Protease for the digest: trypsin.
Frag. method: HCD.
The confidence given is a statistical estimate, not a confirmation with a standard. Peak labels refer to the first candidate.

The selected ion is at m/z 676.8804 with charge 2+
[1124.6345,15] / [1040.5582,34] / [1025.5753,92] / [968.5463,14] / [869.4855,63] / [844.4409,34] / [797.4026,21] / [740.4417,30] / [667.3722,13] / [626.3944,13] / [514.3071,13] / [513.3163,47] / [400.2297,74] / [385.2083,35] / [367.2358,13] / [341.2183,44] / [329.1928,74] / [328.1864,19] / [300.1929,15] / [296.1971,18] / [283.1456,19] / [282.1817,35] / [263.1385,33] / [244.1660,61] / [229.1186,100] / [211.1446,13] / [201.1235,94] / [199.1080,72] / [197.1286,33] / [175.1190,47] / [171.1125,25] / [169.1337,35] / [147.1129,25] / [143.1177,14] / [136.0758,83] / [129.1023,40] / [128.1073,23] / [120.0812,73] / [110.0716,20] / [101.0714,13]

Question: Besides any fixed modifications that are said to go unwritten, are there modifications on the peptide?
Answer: No, there is none to report.

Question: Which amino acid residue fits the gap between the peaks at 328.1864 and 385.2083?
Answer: The two peaks differ by 57.0219; this matches glycine (G), residue mass 57.0215.

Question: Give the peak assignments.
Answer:
175.12: y1
329.19: y3
400.23: y4
513.32: y5
626.39: y6
740.44: y7
869.49: y8
968.55: y9
1025.58: y10
1124.63: y11
229.12: b2
328.19: b3
385.21: b4
201.12: a2
300.19: a3
282.18: int IAP
341.22: int NLI

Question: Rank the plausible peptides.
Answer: DLVGVENLIAPGR
Confidence in the match: 99%
Other contenders: n/a